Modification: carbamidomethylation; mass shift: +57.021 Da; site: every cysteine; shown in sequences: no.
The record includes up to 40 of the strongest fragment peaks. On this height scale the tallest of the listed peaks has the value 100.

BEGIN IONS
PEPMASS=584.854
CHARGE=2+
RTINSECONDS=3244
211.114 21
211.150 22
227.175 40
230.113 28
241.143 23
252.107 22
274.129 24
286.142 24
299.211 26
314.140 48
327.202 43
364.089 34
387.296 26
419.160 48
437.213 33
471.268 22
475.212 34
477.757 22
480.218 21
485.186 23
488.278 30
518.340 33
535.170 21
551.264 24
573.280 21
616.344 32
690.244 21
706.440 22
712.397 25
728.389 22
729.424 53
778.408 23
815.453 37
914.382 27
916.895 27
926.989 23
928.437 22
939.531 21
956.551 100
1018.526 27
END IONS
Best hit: VINLLQAIER [secure]
Mods: none; Elemental formula: C52H93N15O15; Calculated monoisotopic mass: 1167.6976 Da; Explained intensity: 26%; Cleavages seen: 5 of 9; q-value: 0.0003; Measured neutral mass: 1167.693 Da; Order not shown by the fragments: V1-I2, A7-R10
Explained peaks: 488.278 (y4); 616.344 (y5); 729.424 (y6); 956.551 (y8); 327.202 (b3); 712.397 (y6-NH3); 939.531 (y8-NH3)

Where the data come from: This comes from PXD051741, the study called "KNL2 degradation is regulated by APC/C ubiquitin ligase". The material is from Arabidopsis thaliana. Recorded for this sample: extract: IgG bead affinity purification, in-gel tryptic digest. The peptides come from proteins digested with trypsin. Measured on maXis.